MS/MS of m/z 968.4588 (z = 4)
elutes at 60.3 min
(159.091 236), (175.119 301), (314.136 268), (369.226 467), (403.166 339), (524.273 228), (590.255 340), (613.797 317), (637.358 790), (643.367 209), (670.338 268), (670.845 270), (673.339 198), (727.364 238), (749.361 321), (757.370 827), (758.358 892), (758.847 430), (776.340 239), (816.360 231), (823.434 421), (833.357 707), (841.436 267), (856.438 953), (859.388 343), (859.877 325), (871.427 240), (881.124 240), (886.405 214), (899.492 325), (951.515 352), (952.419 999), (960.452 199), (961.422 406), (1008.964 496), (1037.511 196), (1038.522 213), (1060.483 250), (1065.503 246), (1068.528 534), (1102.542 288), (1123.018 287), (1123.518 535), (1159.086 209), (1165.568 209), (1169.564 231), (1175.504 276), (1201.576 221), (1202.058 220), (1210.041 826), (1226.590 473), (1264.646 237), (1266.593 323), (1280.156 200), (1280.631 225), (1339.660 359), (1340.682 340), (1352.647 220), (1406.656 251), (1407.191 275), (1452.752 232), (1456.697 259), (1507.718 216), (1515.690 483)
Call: IM(ox)RPTDVPDQGLLC(pam)DLLWSDPDKDVQGWGENDR, 85%; else anything else, 15%
Chemical formula: C166H256N46O57S2
Monoisotopic mass: 3869.7989 Da
Share of listed intensity explained: 53%
Bond coverage: 17 of 32
Taxon: Homo sapiens
Neutral mass: 3869.806 Da
Residues whose order the peaks leave open: I1-Q10, S19-D20, P21-K23, G29-D32
Annotated peaks:
175.119	y1
590.255	y5
776.340	y6
833.357	y7
961.422	y8
1060.483	y9
1175.504	y10
1515.690	y13
758.358	y13++
859.388	y15++
952.419	y16++
1008.964	y17++
1065.503	y18++
1123.018	y19++
1210.041	y20++
1266.593	y21++
1169.564	b10
1226.590	b11
613.797	b11++
1339.660	b12
670.338	b12++
1452.752	b13
871.427	b15++
1406.656	y24-H2O++
1068.528	b18-H2O++
314.136	int. PTD
403.166	int. LC(pam)D
159.091	Imm-W
670.845	b12++ iso1
1123.518	y19++ iso1

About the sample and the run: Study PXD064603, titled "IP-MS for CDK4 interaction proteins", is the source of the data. Sample species: Homo sapiens. The sample: strain: HEK-293T; material: cells; genotype: Flag empty vector; treatment: anti-Flag immunoprecipitation; time: 48 h after transfection; extract: Flag M2-agarose pull-down, SDS-PAGE. Proteolysis was carried out with trypsin. Fragmentation: HCD; instrument: Orbitrap Fusion Lumos.